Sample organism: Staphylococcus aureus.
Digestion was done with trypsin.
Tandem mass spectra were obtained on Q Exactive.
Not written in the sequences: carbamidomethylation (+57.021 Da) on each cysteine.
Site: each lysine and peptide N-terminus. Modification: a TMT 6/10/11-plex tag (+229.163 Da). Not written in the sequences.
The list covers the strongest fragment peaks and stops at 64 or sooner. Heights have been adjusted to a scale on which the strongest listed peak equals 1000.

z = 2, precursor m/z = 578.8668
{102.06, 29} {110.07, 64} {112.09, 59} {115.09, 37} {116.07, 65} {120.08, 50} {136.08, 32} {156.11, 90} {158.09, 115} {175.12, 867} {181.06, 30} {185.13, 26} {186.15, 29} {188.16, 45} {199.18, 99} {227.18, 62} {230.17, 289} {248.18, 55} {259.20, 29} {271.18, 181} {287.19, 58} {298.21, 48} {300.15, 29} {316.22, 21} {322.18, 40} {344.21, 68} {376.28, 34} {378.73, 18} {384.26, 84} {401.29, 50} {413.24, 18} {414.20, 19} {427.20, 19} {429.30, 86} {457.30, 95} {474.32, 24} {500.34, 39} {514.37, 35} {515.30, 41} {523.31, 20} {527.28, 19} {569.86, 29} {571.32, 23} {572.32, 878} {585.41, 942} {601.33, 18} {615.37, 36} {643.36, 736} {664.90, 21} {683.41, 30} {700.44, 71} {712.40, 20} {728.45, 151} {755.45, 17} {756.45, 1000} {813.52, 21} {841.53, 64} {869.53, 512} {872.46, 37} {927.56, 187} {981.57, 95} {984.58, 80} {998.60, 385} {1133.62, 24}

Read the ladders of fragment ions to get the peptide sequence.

For the precursor at m/z 578.8668 in charge state 2+, the neutral mass is 1155.719 Da.

The y ladder begins at 19.018 (water plus a proton) and is read from the C-terminus:
y1 175.12: +156.10 = R
y3 401.29: +226.17 = tentatively L/I + L/I
y4 514.37: +113.08 = L/I
y5 585.41: +71.04 = A
y6 700.44: +115.03 = D
y7 813.52: +113.08 = L/I
MH+ minus the last y ion: 343.21 = tentatively N, or G + G, after taking off the terminal +229.16

b series, N-terminal residue first, counted from a proton (1.007):
b1 287.19: +286.18 = G with the terminal +229.16
b2 344.21: +57.02 = G
b3 457.30: +113.09 = L/I
b4 572.32: +115.02 = D
b5 643.36: +71.04 = A
b6 756.45: +113.09 = L/I
b7 869.53: +113.08 = L/I
What is left from the last b ion to MH+ less water: 269.19 = tentatively L/I + R, order unknown

b 869.53 plus y 175.12 differs from the neutral mass plus two protons by 113.08 = L/I

Peptide match GGIDALLIR; calc. mass 1155.718 Da. These steps cannot tell L from I.

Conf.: 99%
What each peak is:
m/z 112.09: imm. R-NH3
m/z 158.09: y1-NH3
m/z 175.12: y1
m/z 185.13: int(AL)
m/z 199.18: int(LL-CO)
m/z 227.18: int(LL)
m/z 230.17: intact tag
m/z 259.20: a1
m/z 271.18: y2-NH3
m/z 287.19: b1
m/z 298.21: int(ALL)
m/z 300.15: int(IDA)
m/z 316.22: a2
m/z 344.21: b2
m/z 384.26: y3-NH3
m/z 401.29: y3
m/z 413.24: int(IDAL)
m/z 429.30: a3
m/z 457.30: b3
m/z 514.37: y4
m/z 569.86: prec-H2O 2+
m/z 572.32: b4
m/z 585.41: y5
m/z 615.37: a5
m/z 643.36: b5
m/z 683.41: y6-NH3
m/z 700.44: y6
m/z 728.45: a6
m/z 756.45: b6
m/z 813.52: y7
m/z 841.53: a7
m/z 869.53: b7